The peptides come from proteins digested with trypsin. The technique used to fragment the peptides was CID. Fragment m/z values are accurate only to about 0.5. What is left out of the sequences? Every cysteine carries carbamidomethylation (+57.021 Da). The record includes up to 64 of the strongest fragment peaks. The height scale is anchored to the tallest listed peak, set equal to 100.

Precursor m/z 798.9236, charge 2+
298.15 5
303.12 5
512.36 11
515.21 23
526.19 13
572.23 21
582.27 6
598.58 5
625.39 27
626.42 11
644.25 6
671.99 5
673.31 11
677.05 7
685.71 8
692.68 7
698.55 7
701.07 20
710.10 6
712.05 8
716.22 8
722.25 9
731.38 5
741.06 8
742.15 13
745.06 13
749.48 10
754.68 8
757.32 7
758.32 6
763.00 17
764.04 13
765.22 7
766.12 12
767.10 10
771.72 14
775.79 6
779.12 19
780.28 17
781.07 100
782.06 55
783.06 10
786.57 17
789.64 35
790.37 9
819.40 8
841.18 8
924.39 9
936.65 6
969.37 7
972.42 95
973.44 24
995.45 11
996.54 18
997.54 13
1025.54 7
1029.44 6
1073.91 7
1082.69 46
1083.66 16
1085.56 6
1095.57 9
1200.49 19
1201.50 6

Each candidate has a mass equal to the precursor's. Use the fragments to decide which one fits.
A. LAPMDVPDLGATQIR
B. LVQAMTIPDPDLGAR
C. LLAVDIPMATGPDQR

LLAVDIPMATGPDQR, labeled C.

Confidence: 99%
Annotated peaks: b3 298.15; y2 303.12; b5 512.36; y4 515.21; y5 572.23; b6 625.39; b6 isotope 626.42; y6 673.31; y13^2+ 685.71; p-H2O^2+ 789.64; b9 924.39; y9 972.42; y9 isotope 973.44; b10 1025.54; b11 1082.69; b11 isotope 1083.66; y10 1085.56; y11 1200.49; y11 isotope 1201.50